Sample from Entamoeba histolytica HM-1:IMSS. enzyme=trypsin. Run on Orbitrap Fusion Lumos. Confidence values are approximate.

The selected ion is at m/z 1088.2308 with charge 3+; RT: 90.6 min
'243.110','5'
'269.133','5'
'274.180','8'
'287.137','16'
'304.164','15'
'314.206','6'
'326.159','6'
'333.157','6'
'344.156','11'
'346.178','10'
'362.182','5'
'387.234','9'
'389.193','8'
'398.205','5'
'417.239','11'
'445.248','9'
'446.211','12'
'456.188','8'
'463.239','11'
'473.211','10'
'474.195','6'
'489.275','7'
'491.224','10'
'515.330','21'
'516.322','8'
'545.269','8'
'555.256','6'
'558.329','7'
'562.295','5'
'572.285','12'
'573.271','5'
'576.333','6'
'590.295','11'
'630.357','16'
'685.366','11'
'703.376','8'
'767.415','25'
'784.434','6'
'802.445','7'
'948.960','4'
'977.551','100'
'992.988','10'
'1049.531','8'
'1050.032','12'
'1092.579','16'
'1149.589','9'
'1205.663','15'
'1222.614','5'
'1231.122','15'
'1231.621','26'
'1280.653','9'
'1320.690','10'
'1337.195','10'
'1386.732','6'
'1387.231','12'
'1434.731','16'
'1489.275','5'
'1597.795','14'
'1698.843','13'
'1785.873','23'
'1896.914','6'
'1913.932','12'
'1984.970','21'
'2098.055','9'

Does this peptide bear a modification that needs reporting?
No modification to report.

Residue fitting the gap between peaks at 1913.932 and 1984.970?
Peak-to-peak difference 71.038; matches alanine (A), residue mass 71.037.

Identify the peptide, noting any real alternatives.
TGQGFVLVYSIIAQSTYNDLDPIHDQIVR
P(correct): 0.99

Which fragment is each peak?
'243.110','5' int(GQG)
'269.133','5' ?
'274.180','8' ?
'287.137','16' b3
'304.164','15' int(GFV)
'314.206','6' int(SII)
'326.159','6' ?
'333.157','6' int(QGF)
'344.156','11' b4
'346.178','10' ?
'362.182','5' ?
'387.234','9' ?
'389.193','8' ?
'398.205','5' ?
'417.239','11' ?
'445.248','9' ?
'446.211','12' ?
'456.188','8' ?
'463.239','11' ?
'473.211','10' b5-18
'474.195','6' b5-17
'489.275','7' y8^2+
'491.224','10' b5
'515.330','21' y4
'516.322','8' ?
'545.269','8' ?
'555.256','6' ?
'558.329','7' ?
'562.295','5' a6
'572.285','12' b6-18
'573.271','5' b6-17
'576.333','6' ?
'590.295','11' b6
'630.357','16' y5
'685.366','11' b7-18
'703.376','8' b7
'767.415','25' y6
'784.434','6' b8-18
'802.445','7' b8
'948.960','4' y16-17^2+
'977.551','100' y8
'992.988','10' y17^2+
'1049.531','8' y18^2+
'1050.032','12' y18^2+ 13C
'1092.579','16' y9
'1149.589','9' y20^2+
'1205.663','15' y10
'1222.614','5' y21-17^2+
'1231.122','15' y21^2+
'1231.621','26' y21^2+ 13C
'1280.653','9' y22^2+
'1320.690','10' y11
'1337.195','10' y23^2+
'1386.732','6' y24^2+
'1387.231','12' y24^2+ 13C
'1434.731','16' y12
'1489.275','5' ?
'1597.795','14' y13
'1698.843','13' y14
'1785.873','23' y15
'1896.914','6' y16-17
'1913.932','12' y16
'1984.970','21' y17
'2098.055','9' y18

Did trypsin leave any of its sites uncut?
None present.

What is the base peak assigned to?
m/z 977.551 corresponds to y8, i.e. the last 8 residues (PIHDQIVR), charge 1+.

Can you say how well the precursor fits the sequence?
Theoretical m/z = 1088.2296, thus error = +1.1 ppm.

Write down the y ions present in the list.
y4, y5, y6, y8, y9, y10, y11, y12, y13, y14, y15, y16, y17, y18, y20, y21, y22, y23 and y24.